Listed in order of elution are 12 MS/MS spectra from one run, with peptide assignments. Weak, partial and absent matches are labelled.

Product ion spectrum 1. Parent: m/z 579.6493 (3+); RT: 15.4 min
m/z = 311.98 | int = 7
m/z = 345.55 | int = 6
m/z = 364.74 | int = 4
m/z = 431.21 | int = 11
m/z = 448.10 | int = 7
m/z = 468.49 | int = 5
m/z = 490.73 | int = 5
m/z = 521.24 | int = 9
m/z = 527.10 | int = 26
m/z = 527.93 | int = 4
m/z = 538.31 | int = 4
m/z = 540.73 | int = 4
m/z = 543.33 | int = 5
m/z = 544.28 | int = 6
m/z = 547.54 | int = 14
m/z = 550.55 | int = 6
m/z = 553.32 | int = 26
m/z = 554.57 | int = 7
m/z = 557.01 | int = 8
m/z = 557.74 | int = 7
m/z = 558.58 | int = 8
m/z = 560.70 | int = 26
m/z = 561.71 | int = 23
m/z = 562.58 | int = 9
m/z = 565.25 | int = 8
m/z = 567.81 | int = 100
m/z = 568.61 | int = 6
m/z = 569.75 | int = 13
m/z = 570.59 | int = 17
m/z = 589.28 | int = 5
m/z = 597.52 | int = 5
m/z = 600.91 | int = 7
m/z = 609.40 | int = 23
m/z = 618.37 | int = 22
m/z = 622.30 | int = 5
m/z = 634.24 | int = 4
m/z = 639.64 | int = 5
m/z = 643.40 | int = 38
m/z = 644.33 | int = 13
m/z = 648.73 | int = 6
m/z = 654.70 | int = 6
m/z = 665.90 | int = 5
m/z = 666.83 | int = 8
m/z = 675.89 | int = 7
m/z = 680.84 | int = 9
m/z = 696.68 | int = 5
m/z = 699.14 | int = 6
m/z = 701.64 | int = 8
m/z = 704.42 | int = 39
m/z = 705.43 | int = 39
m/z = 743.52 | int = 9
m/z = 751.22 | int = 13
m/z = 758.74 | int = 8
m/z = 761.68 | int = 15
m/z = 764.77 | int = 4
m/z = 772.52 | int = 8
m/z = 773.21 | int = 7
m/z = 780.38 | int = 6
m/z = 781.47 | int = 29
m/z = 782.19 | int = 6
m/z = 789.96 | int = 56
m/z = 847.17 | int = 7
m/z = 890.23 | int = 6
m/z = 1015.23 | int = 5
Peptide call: GTGNGDQHVKVTVVTPK (prob. 0.99)
Calculated monoisotopic mass: 1735.9217 Da; Precursor error: +2.5 ppm; Matched intensity: 29%; Protein match: Chaperone protein DnaJ (dnaJ, A0A2T5ILN7); Organism: Trichococcus patagoniensis
Labelled peaks: 527.10: y15+++; 543.33: y5+; 547.54: b11++; 560.70: y16+++; 609.40: y11-H2O++; 618.37: y11++; 675.89: y12++; 704.42: y13++; 743.52: y7+; 761.68: y14++; 789.96: y15++

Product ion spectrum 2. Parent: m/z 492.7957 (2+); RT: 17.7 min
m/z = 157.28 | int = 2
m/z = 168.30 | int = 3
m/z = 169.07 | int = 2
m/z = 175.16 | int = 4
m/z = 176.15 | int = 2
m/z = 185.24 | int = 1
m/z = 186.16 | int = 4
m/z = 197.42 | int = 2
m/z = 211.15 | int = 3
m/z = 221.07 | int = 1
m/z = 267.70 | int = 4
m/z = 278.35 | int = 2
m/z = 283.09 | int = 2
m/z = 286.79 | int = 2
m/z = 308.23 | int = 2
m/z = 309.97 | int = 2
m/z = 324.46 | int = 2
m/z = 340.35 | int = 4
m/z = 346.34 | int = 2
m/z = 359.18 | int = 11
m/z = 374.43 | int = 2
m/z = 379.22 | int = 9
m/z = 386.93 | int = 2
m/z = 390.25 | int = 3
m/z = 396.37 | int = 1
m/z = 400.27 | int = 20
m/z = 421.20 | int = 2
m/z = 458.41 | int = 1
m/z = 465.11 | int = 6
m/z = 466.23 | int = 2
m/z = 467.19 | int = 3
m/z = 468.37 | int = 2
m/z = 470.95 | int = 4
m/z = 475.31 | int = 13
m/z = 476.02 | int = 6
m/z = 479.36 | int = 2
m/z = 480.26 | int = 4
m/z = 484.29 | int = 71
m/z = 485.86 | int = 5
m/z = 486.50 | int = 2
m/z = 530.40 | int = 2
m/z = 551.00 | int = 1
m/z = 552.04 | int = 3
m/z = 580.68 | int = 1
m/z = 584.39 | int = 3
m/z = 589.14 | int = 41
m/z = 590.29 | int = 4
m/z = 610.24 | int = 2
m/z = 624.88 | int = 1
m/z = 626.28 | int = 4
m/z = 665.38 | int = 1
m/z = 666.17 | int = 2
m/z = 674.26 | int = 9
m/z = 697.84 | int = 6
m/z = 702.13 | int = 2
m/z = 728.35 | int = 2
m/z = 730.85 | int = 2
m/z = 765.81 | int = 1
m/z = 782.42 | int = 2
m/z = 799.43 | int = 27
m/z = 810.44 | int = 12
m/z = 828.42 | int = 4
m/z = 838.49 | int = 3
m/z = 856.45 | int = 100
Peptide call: KGPITEALR (prob. 0.99)
Calculated monoisotopic mass: 983.5764 Da; Precursor error: +0.5 ppm; Matched intensity: 54%; Protein match: Phenylalanine--tRNA ligase alpha subunit (pheS, A0A2T5IKL1); Organism: Trichococcus patagoniensis
Labelled peaks: 175.16: y1+; 186.16: b2+; 283.09: b3+; 359.18: y3+; 379.22: b4-NH3+; 400.27: y7++; 480.26: b5-NH3+; 589.14: y5+; 590.29: y5+ isotope; 626.28: b6+; 799.43: y7+; 810.44: b8+; 838.49: y8-H2O+; 856.45: y8+

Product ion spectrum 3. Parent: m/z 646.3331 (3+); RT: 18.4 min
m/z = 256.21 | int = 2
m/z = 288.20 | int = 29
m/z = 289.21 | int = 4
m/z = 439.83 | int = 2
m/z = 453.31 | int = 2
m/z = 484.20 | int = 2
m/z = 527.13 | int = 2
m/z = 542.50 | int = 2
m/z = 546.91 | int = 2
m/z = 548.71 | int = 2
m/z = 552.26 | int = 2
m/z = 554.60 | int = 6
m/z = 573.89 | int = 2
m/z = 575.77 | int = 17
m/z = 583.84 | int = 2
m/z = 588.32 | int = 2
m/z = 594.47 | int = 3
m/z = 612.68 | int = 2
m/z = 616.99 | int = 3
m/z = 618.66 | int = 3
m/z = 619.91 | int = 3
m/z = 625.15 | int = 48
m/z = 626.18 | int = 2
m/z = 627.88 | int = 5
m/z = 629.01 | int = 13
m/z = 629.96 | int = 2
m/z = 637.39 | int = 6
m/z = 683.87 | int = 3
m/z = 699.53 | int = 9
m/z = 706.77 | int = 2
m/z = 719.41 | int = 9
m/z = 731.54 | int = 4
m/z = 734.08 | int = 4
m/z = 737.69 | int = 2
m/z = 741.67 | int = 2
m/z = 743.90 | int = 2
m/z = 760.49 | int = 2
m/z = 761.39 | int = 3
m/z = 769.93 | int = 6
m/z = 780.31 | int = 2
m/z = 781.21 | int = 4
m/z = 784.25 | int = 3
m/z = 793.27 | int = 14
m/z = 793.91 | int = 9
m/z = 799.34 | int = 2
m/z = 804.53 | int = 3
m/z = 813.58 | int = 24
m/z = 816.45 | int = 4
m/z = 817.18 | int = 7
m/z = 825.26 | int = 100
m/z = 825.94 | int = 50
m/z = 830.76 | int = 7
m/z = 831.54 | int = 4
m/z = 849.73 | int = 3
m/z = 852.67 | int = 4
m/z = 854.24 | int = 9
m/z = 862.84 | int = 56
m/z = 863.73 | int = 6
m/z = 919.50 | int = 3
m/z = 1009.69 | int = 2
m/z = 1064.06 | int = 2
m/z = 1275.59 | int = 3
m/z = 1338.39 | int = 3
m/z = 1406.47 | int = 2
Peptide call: VIVSGKDM[+15.9949]M[+15.9949]ALNDKDLR (prob. 0.99)
Calculated monoisotopic mass: 1935.9758 Da; Precursor error: +0.9 ppm; Matched intensity: 47%; Protein match: D-methionine transport system ATP-binding protein (C8U37_11721, A0A2T5IF30); Organism: Trichococcus patagoniensis
Labelled peaks: 288.20: y2+; 575.77: y15+++; 619.91: y10++; 699.53: b7+; 741.67: y12++; 760.49: y6+; 769.93: y13++; 813.58: y14++; 825.26: b15++; 854.24: y15-H2O++ or y15-NH3++; 862.84: y15++; 919.50: y16++

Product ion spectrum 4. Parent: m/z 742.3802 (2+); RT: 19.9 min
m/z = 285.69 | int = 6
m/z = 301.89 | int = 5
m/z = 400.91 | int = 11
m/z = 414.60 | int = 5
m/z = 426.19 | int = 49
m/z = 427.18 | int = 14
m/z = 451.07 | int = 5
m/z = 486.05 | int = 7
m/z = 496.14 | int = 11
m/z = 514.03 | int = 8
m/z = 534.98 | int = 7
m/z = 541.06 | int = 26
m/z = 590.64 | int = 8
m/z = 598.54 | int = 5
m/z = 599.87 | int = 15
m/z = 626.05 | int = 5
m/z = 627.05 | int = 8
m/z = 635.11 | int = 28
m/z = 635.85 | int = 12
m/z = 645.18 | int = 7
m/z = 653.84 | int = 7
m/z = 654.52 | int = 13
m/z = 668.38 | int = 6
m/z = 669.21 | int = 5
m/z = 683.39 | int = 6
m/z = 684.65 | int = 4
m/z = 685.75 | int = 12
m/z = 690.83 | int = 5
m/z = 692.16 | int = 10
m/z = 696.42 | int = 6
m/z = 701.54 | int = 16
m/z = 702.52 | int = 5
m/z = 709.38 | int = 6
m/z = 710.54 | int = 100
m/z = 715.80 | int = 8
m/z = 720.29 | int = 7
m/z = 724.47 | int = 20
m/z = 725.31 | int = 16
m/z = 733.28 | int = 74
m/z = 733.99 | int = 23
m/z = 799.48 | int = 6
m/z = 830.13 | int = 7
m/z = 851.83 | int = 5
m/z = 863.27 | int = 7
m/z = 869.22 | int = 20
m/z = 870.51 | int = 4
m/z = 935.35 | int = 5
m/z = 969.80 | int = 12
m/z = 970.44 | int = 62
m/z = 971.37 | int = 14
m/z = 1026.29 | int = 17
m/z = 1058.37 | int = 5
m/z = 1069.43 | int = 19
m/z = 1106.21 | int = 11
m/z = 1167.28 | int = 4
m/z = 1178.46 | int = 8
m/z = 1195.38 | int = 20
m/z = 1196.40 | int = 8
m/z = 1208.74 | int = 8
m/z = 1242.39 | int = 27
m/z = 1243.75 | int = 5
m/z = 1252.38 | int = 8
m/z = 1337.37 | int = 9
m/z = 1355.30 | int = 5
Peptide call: LTAEVTQSLDHGGR (prob. 0.99)
Calculated monoisotopic mass: 1482.7427 Da; Precursor error: +2.1 ppm; Matched intensity: 44%; Protein match: S-adenosylmethionine:tRNA ribosyltransferase-isomerase (queA, A0A2T5ILH0); Organism: Trichococcus patagoniensis
Labelled peaks: 426.19: y4+; 427.18: y4+ isotope; 496.14: b5-H2O+; 514.03: b5+; 541.06: y5+; 599.87: y11++; 635.11: y12++; 685.75: y13++; 733.28: p-H2O++; 869.22: y8+; 970.44: y9+; 971.37: y9+ isotope; 1058.37: b10+; 1069.43: y10+; 1178.46: b11-NH3+; 1195.38: b11+; 1196.40: b11+ isotope

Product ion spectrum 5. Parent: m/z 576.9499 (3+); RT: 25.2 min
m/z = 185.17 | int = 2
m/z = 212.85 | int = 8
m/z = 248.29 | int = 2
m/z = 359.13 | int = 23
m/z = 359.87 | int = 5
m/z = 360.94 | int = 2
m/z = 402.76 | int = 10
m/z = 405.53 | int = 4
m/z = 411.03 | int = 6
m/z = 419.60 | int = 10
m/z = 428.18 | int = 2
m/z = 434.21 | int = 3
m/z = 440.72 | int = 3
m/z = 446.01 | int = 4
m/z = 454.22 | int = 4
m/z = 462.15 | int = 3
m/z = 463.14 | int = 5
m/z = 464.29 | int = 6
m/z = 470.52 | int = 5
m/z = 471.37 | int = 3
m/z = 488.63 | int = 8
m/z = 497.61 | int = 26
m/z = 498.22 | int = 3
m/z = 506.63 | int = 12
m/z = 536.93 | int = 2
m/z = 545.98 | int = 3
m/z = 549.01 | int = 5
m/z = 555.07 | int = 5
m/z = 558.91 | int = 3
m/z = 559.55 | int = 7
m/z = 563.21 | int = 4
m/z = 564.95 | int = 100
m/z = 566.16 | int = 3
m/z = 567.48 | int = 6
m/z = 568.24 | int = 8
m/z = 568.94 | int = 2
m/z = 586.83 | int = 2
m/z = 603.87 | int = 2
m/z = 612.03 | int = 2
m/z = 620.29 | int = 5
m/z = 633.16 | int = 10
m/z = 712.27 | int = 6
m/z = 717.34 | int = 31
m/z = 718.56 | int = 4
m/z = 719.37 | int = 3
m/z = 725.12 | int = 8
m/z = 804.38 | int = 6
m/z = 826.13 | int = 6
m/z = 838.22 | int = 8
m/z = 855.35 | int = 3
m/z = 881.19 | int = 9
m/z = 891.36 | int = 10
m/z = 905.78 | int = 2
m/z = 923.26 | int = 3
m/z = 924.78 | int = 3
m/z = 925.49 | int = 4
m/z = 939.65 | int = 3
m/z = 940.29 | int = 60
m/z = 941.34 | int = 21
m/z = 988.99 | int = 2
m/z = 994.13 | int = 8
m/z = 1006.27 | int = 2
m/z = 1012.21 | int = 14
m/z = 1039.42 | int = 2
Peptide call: NSHIC[+57.0215]LLSSPGVDSSR (prob. 0.99)
Calculated monoisotopic mass: 1727.8261 Da; Precursor error: +1.0 ppm; Matched intensity: 35%; Protein match: Glycosyl transferase family 1 (C8U37_10243, A0A2T5IQ76); Organism: Trichococcus patagoniensis
Labelled peaks: 359.13: y7++; 402.76: y8++; 419.60: b7++; 434.21: b4-H2O+; 463.14: b8++; 464.29: y4+; 497.61: b9-H2O++; 506.63: b9++; 563.21: y5+; 620.29: y6+; 633.16: b12++; 717.34: y7+; 804.38: y8+; 838.22: b7+; 891.36: y9+; 925.49: b8+; 1012.21: b9+

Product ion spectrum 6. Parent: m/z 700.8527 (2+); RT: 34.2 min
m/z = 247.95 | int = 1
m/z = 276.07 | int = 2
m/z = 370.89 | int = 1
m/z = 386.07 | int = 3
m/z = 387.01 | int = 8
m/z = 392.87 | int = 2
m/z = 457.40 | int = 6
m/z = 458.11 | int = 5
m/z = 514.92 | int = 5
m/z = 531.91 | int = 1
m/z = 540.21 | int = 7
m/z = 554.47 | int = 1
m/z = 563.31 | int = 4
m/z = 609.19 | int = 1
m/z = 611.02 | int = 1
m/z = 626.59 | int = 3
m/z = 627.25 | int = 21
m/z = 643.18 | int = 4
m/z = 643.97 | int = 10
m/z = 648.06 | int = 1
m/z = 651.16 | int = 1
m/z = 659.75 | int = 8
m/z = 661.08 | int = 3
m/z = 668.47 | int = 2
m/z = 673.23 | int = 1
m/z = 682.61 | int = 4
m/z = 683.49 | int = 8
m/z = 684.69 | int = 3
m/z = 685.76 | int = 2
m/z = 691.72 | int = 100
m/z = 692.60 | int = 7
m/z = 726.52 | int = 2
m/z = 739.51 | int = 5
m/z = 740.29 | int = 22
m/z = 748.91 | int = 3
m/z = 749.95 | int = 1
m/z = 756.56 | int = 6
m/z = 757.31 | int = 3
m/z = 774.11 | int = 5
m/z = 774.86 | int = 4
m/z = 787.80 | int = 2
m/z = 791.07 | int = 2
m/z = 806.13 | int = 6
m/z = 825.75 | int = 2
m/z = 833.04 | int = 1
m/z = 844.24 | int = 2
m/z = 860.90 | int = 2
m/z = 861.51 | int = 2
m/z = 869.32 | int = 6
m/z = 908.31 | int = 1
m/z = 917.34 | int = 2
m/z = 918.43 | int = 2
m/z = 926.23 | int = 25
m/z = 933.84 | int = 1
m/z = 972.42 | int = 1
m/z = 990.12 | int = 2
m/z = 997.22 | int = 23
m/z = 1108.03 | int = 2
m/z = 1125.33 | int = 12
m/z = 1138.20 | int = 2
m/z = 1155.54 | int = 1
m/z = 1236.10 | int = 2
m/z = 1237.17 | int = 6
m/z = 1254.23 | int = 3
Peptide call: QFQAGELSFM[+15.9949]VK (prob. 0.99)
Calculated monoisotopic mass: 1399.6806 Da; Precursor error: +7.3 ppm; Matched intensity: 69%; Protein match: Putative NBD/HSP70 family sugar kinase (C8U37_11286, A0A2T5IJ11); Organism: Trichococcus patagoniensis
Labelled peaks: 276.07: b2+; 386.07: b3-H2O+; 387.01: b3-NH3+; 458.11: b4-NH3+; 514.92: b5-NH3+; 540.21: y4+; 563.31: y10++; 627.25: y5+; 643.18: b6-H2O+; 643.97: b6-NH3+; 661.08: b6+; 691.72: p-H2O++; 740.29: y6+; 757.31: b7-NH3+; 774.11: b7+; 861.51: b8+; 869.32: y7+; 926.23: y8+; 997.22: y9+; 1125.33: y10+

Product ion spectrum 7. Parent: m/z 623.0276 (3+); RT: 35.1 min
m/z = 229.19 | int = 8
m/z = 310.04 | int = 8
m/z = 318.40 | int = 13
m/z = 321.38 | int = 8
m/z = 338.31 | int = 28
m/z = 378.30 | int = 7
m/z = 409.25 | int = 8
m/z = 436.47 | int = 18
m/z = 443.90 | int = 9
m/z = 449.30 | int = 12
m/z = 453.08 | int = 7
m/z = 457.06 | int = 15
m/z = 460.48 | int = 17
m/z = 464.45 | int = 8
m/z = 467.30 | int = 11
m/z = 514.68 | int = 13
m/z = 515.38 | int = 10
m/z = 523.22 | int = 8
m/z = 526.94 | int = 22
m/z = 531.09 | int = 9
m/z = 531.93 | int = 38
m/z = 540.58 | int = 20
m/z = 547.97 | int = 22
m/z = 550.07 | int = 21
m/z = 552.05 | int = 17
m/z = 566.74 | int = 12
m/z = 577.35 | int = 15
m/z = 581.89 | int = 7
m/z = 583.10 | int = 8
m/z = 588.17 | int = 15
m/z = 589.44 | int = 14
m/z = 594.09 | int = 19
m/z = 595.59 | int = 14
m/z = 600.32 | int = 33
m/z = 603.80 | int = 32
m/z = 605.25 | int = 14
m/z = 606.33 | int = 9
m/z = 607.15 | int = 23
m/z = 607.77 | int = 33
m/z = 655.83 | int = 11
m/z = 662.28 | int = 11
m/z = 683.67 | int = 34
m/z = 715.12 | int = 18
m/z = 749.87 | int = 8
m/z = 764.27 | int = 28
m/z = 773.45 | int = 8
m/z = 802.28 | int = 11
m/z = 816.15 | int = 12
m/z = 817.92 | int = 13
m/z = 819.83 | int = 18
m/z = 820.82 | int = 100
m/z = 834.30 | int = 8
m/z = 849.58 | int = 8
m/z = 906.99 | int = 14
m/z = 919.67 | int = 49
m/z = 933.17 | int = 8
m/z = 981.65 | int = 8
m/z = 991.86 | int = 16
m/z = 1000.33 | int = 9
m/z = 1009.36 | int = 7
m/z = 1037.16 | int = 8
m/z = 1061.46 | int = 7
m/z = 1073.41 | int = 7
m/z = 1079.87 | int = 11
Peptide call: LILVGKDNQIDEQILR (prob. 0.90)
Calculated monoisotopic mass: 1866.0575 Da; Precursor error: +1.9 ppm; Matched intensity: 20%; Protein match: V/A-type H+-transporting ATPase subunit C (C8U37_101252, A0A2T5IRG5); Organism: Trichococcus patagoniensis
Labelled peaks: 443.90: y7++; 547.97: b10++ or y14+++; 605.25: b11++; 715.12: y12++; 764.27: y13++; 773.45: y6+; 820.82: y14++; 981.65: b9+

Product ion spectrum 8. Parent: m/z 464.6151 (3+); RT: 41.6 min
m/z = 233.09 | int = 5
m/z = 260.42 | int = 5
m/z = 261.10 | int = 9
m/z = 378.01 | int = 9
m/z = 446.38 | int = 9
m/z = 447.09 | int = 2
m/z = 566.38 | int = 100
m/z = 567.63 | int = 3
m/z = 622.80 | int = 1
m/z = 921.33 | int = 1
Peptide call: FLPLYGLALKEK (prob. 0.90)
Calculated monoisotopic mass: 1390.8224 Da; Precursor error: +0.8 ppm; Matched intensity: 85%; Protein match: Type IV pilus assembly protein PilM (C8U37_102109, A0A2T5IQB4); Organism: Trichococcus patagoniensis
Labelled peaks: 233.09: a2+; 261.10: b2+; 378.01: y10+++; 566.38: y10++

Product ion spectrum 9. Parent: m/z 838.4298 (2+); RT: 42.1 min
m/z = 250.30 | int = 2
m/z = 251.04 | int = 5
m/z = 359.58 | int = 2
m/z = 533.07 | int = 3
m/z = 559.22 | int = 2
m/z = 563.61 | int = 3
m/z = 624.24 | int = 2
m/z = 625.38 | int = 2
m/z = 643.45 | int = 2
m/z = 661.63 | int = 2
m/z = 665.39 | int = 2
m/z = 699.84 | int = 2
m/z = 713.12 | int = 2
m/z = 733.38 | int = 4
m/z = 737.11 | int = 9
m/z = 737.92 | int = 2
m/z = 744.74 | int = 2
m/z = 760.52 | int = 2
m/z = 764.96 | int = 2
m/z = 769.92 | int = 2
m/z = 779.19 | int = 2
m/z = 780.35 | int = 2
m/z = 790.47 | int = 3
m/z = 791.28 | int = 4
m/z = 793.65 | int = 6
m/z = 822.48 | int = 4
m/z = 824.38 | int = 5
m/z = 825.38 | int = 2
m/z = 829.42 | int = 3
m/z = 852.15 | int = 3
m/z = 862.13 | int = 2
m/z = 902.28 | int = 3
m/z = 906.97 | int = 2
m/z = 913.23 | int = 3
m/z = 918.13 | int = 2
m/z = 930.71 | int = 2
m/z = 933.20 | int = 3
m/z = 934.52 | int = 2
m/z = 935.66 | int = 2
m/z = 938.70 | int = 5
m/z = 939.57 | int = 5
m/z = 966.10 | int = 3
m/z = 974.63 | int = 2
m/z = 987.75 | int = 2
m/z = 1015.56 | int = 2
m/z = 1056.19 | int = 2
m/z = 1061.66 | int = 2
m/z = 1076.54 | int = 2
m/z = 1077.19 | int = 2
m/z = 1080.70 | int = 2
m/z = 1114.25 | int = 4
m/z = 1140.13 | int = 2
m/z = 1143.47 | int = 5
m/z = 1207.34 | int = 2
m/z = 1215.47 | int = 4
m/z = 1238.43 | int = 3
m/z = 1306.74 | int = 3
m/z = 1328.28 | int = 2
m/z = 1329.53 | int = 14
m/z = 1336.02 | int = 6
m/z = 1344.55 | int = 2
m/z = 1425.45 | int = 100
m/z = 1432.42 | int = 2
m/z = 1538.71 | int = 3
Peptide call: HLPITVYDGFWKEA (prob. 0.99)
Calculated monoisotopic mass: 1674.8406 Da; Precursor error: +2.7 ppm; Matched intensity: 59%; Protein match: NH(3)-dependent NAD(+) synthetase (nadE, A0A2T5IMI2); Organism: Trichococcus patagoniensis
Labelled peaks: 251.04: b2+; 533.07: y4+; 737.11: y6+; 737.92: y6+ isotope; 769.92: y13++; 824.38: b7+; 825.38: b7+ isotope; 829.42: p-H2O++; 852.15: y7+; 939.57: b8+; 1114.25: y9+; 1143.47: b10+; 1215.47: y10+; 1329.53: b11+; 1425.45: y12+; 1538.71: y13+

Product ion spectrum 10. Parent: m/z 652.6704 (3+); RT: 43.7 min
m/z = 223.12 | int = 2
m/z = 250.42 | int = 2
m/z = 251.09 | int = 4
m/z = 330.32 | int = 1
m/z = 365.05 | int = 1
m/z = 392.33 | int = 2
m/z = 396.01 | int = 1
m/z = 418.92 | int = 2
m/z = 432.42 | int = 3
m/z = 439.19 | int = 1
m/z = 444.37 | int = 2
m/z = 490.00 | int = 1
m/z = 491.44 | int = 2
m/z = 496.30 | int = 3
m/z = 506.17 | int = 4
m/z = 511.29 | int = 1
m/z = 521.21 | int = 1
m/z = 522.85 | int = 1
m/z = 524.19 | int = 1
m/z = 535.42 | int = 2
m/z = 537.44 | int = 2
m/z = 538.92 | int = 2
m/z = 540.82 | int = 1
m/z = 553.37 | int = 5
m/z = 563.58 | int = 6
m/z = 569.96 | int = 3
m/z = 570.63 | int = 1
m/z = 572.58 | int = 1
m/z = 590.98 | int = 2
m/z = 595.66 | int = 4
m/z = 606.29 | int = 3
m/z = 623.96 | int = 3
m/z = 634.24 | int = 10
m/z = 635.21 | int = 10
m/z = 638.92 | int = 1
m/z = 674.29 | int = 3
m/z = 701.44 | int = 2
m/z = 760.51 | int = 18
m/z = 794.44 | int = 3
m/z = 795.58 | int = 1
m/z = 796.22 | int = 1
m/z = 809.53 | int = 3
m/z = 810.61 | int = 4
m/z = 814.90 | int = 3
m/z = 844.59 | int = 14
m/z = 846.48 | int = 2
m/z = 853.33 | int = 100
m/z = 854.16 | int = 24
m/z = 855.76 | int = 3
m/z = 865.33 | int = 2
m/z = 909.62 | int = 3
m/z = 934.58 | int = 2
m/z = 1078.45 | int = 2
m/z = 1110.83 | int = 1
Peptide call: SYSVEEAVALAKEVDFAK (prob. 0.99)
Calculated monoisotopic mass: 1954.9888 Da; Precursor error: +0.3 ppm; Matched intensity: 50%; Protein match: Large ribosomal subunit protein uL1 (rplA, A0A2T5IJB3); Organism: Trichococcus patagoniensis
Labelled peaks: 223.12: a2+; 251.09: b2+; 623.96: y17+++; 760.51: y14++; 844.59: y16-H2O++; 853.33: y16++

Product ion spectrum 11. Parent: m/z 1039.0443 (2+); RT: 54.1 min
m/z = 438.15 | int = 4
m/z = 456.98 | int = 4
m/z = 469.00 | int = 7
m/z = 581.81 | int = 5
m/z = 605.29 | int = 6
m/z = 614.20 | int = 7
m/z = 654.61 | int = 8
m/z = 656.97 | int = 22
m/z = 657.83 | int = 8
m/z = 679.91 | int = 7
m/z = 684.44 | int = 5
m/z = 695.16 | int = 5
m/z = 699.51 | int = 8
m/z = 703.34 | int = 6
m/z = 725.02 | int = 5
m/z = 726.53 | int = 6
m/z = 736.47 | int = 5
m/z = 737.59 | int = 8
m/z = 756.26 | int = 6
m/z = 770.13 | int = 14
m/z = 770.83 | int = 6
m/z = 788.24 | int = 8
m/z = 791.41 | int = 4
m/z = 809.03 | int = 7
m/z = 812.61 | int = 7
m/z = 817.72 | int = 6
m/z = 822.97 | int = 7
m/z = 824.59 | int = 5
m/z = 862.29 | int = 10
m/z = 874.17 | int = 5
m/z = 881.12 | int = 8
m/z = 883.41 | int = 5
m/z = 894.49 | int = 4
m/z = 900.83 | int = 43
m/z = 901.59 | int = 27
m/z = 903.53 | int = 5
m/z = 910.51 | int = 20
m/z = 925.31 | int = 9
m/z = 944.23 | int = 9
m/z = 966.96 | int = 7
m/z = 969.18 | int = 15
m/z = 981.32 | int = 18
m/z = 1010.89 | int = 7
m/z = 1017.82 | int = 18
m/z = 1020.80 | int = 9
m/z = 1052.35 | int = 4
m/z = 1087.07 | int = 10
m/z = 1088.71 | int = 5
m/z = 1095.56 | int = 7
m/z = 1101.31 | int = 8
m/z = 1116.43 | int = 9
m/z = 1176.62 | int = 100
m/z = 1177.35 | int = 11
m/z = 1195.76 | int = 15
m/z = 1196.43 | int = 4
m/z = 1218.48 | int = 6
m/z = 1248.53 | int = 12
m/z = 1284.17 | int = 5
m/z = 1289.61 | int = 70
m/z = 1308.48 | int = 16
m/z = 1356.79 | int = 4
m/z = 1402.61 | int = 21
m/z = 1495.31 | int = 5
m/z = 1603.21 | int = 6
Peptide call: TADQAGMIIPVVISVYEDR (prob. 0.90)
Calculated monoisotopic mass: 2076.0561 Da; Precursor error: +8.6 ppm; Matched intensity: 39%; Protein match: Large ribosomal subunit protein uL11 (rplK, A0A2T5IJA7); Organism: Trichococcus patagoniensis
Labelled peaks: 469.00: b5-H2O+; 656.97: b7-H2O+; 657.83: b7-H2O+ isotope; 770.13: b8-H2O+; 788.24: b8+; 881.12: y7+; 883.41: b9-H2O+; 981.32: b10-NH3+; 1176.62: y10+; 1196.43: b12+; 1289.61: y11+; 1402.61: y12+

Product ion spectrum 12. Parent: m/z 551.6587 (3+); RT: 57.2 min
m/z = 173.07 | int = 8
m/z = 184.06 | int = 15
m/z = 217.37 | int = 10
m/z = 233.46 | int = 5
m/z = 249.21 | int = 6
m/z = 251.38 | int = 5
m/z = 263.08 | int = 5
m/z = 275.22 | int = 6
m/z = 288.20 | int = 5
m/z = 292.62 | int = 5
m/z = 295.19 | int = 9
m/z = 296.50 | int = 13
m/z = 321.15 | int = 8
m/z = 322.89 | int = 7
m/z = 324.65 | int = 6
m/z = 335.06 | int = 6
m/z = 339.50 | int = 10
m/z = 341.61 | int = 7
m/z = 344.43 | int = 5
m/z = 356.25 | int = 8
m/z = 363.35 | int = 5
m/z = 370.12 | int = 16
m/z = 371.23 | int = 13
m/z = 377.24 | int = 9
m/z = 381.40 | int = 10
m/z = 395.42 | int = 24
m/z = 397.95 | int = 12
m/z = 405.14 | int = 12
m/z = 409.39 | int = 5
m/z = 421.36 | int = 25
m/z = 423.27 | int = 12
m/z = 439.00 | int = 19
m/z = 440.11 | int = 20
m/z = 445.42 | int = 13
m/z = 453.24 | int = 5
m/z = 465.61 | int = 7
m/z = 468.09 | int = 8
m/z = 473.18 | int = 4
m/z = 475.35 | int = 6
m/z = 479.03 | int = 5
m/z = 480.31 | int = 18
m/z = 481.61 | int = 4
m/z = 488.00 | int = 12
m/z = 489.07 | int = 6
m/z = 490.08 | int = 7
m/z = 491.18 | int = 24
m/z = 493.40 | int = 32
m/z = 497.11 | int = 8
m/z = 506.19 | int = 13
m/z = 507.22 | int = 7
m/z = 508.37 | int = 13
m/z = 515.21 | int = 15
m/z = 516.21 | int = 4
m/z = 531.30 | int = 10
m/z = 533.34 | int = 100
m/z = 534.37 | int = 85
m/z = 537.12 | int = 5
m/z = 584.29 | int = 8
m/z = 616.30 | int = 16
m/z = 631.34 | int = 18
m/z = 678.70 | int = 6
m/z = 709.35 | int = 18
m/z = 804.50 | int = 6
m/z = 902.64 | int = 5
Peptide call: ALAPALLLVPGMSLMR (prob. 0.60)
Labelled peaks: 288.20: y2-H2O+; 480.31: b10++; 493.40: y9-H2O++; 506.19: y4+

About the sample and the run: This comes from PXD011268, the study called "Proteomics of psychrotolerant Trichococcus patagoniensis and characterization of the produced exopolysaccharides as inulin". Taxonomy: Trichococcus patagoniensis. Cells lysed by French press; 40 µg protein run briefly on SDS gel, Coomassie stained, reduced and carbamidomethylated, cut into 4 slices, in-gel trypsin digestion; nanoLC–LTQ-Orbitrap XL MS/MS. Experimental condition: strain: DSM 18806T; material: cells; treatment: growth at 30 °C; extract: French press lysate, in-gel tryptic digest; fraction: gel slice c. enzyme=trypsin. The technique used to fragment the peptides was CID. Fragments were measured at unit resolution, so match them within 0.5 m/z.